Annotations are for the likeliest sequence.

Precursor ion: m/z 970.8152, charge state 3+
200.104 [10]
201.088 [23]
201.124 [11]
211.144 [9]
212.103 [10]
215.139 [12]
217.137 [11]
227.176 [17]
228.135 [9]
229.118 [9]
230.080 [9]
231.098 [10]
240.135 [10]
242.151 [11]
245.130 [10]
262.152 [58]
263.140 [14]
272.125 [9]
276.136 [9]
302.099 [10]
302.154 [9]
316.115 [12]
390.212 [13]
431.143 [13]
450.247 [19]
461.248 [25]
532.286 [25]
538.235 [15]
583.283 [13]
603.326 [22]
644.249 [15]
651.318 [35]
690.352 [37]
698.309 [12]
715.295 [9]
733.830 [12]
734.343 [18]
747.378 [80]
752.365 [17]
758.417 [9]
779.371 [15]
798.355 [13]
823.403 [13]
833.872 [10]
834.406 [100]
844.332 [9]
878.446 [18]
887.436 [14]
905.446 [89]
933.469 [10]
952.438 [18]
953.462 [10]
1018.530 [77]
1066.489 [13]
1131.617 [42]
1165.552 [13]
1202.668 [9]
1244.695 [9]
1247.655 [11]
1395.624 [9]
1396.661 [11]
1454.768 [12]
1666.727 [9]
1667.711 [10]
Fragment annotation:
* 200.10 = int AQ
* 201.09 = int AE
* 215.14 = int LT
* 227.18 = int LL
* 228.14 = int GGL
* 262.15 = y2
* 272.13 = int AEA
* 302.10 = int DDA
* 316.12 = int DAE
* 390.21 = y3
* 431.14 = int DDAE
* 461.25 = y4
* 532.29 = y5
* 538.24 = b5
* 603.33 = y6
* 651.32 = b6
* 690.35 = y7
* 747.38 = y8
* 752.37 = b7
* 758.42 = y16++
* 823.40 = b8
* 834.41 = y9
* 887.44 = y10-H2O
* 905.45 = y10
* 952.44 = b9
* 1018.53 = y11
* 1066.49 = b10
* 1131.62 = y12
* 1165.55 = b11
* 1244.70 = y13
* 1395.62 = b13
* 1666.73 = b16
Assignment: YM[+15.9949]GGLLTAENVDDAEAIIIASGSAAAQSR
Estimated probability: 0.99
Modified residues: oxidation on M2
Calculated monoisotopic mass: 2909.4077 Da
Matched intensity: 70%
Species: Nitrospira moscoviensis
Observed mass: 2909.424 Da
Residues the ladder does not order: Y1-L5, A14-A16, S28-R29

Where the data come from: The sample is from Nitrospira moscoviensis. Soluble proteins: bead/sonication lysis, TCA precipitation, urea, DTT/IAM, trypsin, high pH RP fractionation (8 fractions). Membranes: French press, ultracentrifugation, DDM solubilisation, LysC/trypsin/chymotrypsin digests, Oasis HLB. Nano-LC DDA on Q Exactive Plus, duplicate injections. Conditions of this sample: strain: M-1; genome: NZ_CP011801.1; material: cells; medium: NOB mineral salts medium with nitrite; setting: membrane bioreactor, steady state; extract: membrane protein fraction (DDM solubilised). The enzyme used for digestion was trypsin.